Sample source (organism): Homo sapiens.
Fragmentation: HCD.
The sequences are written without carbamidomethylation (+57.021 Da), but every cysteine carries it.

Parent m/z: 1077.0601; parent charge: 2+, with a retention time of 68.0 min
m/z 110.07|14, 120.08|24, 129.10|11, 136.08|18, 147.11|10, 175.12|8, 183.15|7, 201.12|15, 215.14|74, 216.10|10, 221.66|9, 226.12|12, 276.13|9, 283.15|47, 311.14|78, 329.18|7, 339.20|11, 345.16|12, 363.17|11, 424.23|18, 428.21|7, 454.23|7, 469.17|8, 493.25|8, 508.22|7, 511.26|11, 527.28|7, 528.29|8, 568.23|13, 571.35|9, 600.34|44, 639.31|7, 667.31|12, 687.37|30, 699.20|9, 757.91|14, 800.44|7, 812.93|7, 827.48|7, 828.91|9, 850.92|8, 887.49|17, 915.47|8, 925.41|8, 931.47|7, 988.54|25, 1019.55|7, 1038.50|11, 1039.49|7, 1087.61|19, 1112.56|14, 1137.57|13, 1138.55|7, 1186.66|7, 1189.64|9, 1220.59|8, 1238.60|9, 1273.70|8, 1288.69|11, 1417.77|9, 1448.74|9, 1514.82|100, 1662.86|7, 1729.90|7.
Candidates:
  FYISQPGSSVVTSLSPGEAVK (very strong)
Modifications: none; Calculated mass: 2152.1052 Da; Backbone bonds with an ion: 14 of 20; From protein: Double-strand break repair protein MRE11 (MRE11, P49959); Species: Homo sapiens
Labelled peaks:
m/z 120.08: imm F
m/z 129.10: y1-H2O
m/z 136.08: imm Y
m/z 147.11: y1
m/z 201.12: int IS
m/z 216.10: int SQ
m/z 226.12: int QP
m/z 283.15: a2
m/z 311.14: b2
m/z 329.18: int ISQ
m/z 424.23: b3
m/z 428.21: int PGSSV
m/z 454.23: int PGEAV
m/z 493.25: b4-H2O
m/z 511.26: b4
m/z 527.28: int PGSSVV
m/z 600.34: y6
m/z 639.31: b5
m/z 687.37: y7
m/z 757.91: y16^2
m/z 800.44: y8
m/z 812.93: y17-H2O^2
m/z 887.49: y9
m/z 988.54: y10
m/z 1087.61: y11
m/z 1186.66: y12
m/z 1273.70: y13
m/z 1417.77: y15
m/z 1448.74: b14-H2O
m/z 1514.82: y16
m/z 1729.90: y18